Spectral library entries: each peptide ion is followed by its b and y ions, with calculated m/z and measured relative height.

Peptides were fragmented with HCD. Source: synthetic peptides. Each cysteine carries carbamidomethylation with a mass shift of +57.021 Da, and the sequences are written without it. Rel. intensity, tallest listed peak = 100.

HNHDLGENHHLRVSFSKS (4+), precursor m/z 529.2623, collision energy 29
peak(106.050, 62) (y1)
peak(234.145, 12) (y2)
peak(252.109, 88) (b2)
peak(252.601, 75) (b4++)
peak(309.143, 25) (b5++)
peak(337.654, 25) (b6++)
peak(399.888, 12) (y10+++)
peak(402.175, 25) (b7++)
peak(437.902, 25) (y11+++)
peak(459.197, 12) (b8++)
peak(462.269, 25) (y8++)
peak(499.923, 25) (y13+++)
peak(504.195, 75) (b4)
peak(527.726, 25) (b9++)
peak(530.799, 50) (y9++)
peak(537.618, 50) (y14+++)
peak(549.601, 12) (b14+++)
peak(575.960, 12) (y15+++)
peak(598.624, 25) (b15+++)
peak(599.328, 25) (y10++)
peak(621.647, 88) (y16+++)
peak(627.635, 100) (b16+++)
peak(656.349, 25) (y11++)
peak(659.661, 38) (y17+++)
peak(670.333, 62) (b17+++)
peak(749.381, 50) (y13++)
peak(805.924, 12) (y14++)

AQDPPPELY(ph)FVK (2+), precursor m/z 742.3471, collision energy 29
peak(147.113, 3) (y1)
peak(200.103, 16) (b2)
peak(315.130, 17) (b3)
peak(412.183, 2) (b4)
peak(488.233, 5) (y7++)
peak(509.235, 2) (b5)
peak(536.759, 36) (y8++)
peak(585.286, 100) (y9++)
peak(636.279, 2) (y4)
peak(642.799, 5) (y10++)
peak(749.363, 3) (y5)
peak(975.459, 18) (y7)
peak(1072.511, 29) (y8)
peak(1169.564, 48) (y9)
peak(1284.591, 7) (y10)

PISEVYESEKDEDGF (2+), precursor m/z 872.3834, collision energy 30
peak(166.086, 15) (y1)
peak(211.144, 84) (b2)
peak(223.108, 12) (y2)
peak(298.176, 48) (b3)
peak(338.135, 6) (y3)
peak(427.219, 100) (b4)
peak(526.287, 48) (b5)
peak(582.204, 2) (y5)
peak(639.298, 6) (b11++)
peak(659.278, 1) (y11++)
peak(689.350, 11) (b6)
peak(703.820, 7) (b12++)
peak(710.299, 37) (y6)
peak(761.333, 16) (b13++)
peak(789.844, 3) (b14++)
peak(818.393, 10) (b7)
peak(839.342, 15) (y7)
peak(905.425, 3) (b8)
peak(926.374, 45) (y8)
peak(1034.468, 2) (b9)
peak(1055.416, 27) (y9)
peak(1162.563, 2) (b10)
peak(1218.480, 66) (y10)
peak(1277.590, 3) (b11)
peak(1317.548, 18) (y11)
peak(1406.632, 5) (b12)
peak(1446.591, 8) (y12)
peak(1521.659, 2) (b13)
peak(1533.623, 42) (y13)
peak(1646.707, 5) (y14)

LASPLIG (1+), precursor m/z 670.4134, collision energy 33
peak(185.128, 17) (b2)
peak(189.123, 22) (y2)
peak(272.160, 22) (b3)
peak(302.207, 10) (y3)
peak(369.213, 36) (b4)
peak(399.260, 100) (y4)
peak(482.297, 67) (b5)
peak(486.292, 16) (y5)
peak(595.381, 14) (b6)

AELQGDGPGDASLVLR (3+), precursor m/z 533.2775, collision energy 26
peak(175.119, 17) (y1)
peak(201.087, 100) (b2)
peak(288.203, 15) (y2)
peak(314.171, 25) (b3)
peak(387.271, 23) (y3)
peak(442.230, 15) (b4)
peak(464.267, 29) (y9++)
peak(492.777, 25) (y10++)
peak(499.251, 4) (b5)
peak(500.355, 4) (y4)
peak(550.291, 4) (y11++)
peak(578.801, 35) (y12++)
peak(587.388, 19) (y5)
peak(642.831, 27) (y13++)
peak(658.425, 35) (y6)
peak(671.299, 10) (b7)
peak(699.373, 38) (y14++)
peak(773.452, 17) (y7)
peak(830.473, 19) (y8)
peak(927.526, 8) (y9)
peak(940.401, 4) (b10)
peak(984.547, 6) (y10)
peak(1156.596, 8) (y12)

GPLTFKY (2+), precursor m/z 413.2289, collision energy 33
peak(155.081, 100) (b2)
peak(182.081, 21) (y1)
peak(268.166, 8) (b3)
peak(279.650, 1) (y4++)
peak(310.176, 80) (y2)
peak(369.213, 5) (b4)
peak(384.718, 12) (y6++)
peak(457.245, 20) (y3)
peak(516.282, 1) (b5)
peak(558.292, 32) (y4)
peak(644.377, 1) (b6)
peak(671.376, 27) (y5)

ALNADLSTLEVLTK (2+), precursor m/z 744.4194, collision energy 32
peak(147.113, 11) (y1)
peak(185.128, 45) (b2)
peak(248.160, 23) (y2)
peak(299.171, 59) (b3)
peak(361.245, 33) (y3)
peak(370.208, 13) (b4)
peak(460.313, 29) (y4)
peak(485.235, 19) (b5)
peak(589.356, 20) (y5)
peak(598.320, 6) (b6)
peak(685.352, 2) (b7)
peak(702.440, 18) (y6)
peak(803.487, 35) (y7)
peak(890.519, 100) (y8)
peak(1003.603, 53) (y9)
peak(1118.630, 77) (y10)
peak(1189.667, 35) (y11)
peak(1303.710, 35) (y12)

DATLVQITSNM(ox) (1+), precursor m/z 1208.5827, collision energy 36
peak(166.053, 20) (y1)
peak(187.071, 6) (b2)
peak(280.096, 38) (y2)
peak(288.119, 80) (b3)
peak(367.128, 27) (y3)
peak(401.203, 100) (b4)
peak(468.176, 32) (y4)
peak(500.271, 78) (b5)
peak(581.260, 12) (y5)
peak(628.330, 32) (b6)
peak(709.319, 6) (y6)
peak(741.414, 20) (b7)
peak(842.462, 2) (b8)